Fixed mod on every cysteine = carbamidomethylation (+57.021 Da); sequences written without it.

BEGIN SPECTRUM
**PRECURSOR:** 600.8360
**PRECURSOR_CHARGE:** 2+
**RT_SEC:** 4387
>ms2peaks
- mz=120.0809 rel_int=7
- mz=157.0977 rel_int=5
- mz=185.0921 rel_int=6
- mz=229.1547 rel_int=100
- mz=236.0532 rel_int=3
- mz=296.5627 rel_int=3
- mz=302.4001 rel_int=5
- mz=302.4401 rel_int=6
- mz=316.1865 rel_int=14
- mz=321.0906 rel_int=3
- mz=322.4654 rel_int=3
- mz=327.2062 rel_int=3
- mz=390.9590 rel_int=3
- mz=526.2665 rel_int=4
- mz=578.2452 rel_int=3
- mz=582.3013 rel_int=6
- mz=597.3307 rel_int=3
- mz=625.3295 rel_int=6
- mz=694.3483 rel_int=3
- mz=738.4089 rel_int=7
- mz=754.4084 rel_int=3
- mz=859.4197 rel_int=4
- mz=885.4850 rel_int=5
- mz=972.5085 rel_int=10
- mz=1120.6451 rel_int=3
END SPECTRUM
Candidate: APDKNVIFSPL
Confidence in the match: firm, 99%
Formula: C56H89N13O16
Calculated monoisotopic mass: 1199.6550 Da
Cleavages seen: 5 of 10
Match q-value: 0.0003
Protein: Alpha-1-antichymotrypsin (SERPINA3, P01011)
Residues: 68-78
Order not fixed by the main ion series: A1-N5, P10-L11
Ion assignments: 120.08 imm. F, 157.10 internal SP-CO, 185.09 internal SP, 229.15 y2, 316.19 y3, 526.27 b5, 597.33 a6, 625.33 b6, 738.41 b7, 885.49 b8, 972.51 b9

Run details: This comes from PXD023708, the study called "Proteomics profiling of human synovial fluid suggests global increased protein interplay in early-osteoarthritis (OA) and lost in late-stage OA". Material from Homo sapiens was analysed. The protease used was trypsin. Tandem mass spectra were obtained on Q Exactive HF-X by means of HCD fragmentation.